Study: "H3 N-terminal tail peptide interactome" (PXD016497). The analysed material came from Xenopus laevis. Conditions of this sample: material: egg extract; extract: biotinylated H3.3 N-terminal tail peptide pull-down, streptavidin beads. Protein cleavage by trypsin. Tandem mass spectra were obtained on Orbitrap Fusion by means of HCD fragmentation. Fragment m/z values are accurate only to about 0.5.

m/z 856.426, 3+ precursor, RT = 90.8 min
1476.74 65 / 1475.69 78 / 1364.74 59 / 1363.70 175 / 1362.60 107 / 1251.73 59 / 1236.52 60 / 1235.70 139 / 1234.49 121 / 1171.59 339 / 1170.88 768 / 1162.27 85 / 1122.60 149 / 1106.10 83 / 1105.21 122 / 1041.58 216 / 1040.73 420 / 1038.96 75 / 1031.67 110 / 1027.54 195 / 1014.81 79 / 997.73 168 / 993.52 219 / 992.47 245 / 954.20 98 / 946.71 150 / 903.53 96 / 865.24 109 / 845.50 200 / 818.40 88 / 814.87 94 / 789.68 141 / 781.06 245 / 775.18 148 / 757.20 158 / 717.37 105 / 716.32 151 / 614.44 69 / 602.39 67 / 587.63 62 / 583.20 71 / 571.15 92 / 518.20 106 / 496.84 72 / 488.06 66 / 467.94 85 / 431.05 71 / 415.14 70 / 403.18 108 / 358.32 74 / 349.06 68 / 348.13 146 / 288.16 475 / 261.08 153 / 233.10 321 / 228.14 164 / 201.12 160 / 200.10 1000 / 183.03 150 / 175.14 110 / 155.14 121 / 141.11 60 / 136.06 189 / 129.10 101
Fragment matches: 136.06 -> immonium Y, 175.14 -> y1, 200.10 -> a2, 228.14 -> b2, 288.16 -> y2, 403.18 -> y3, 496.84 -> y8++, 602.39 -> y5, 716.32 -> y6, 781.06 -> y20+++, 818.40 -> y21+++, 845.50 -> y7, 946.71 -> y16++, 992.47 -> y8, 1031.67 -> y18-H2O++, 1040.73 -> y18++, 1170.88 -> y20++, 1234.49 -> y10, 1362.60 -> y11, 1475.69 -> y12, 1476.74 -> y12 isotope
Ranking:
* NIPYSTSAEELQEIFENAKDIR - secure, 99%
Mods: none; Theoretical neutral mass: 2566.2551 Da; Share of listed intensity explained: 49%; Cleavages seen: 14 of 21; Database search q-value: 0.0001; Neutral mass: 2566.256 Da; Order not fixed by the main ion series: P3-Y4, S5-T6, S7-E10, E13-I14, A18-K19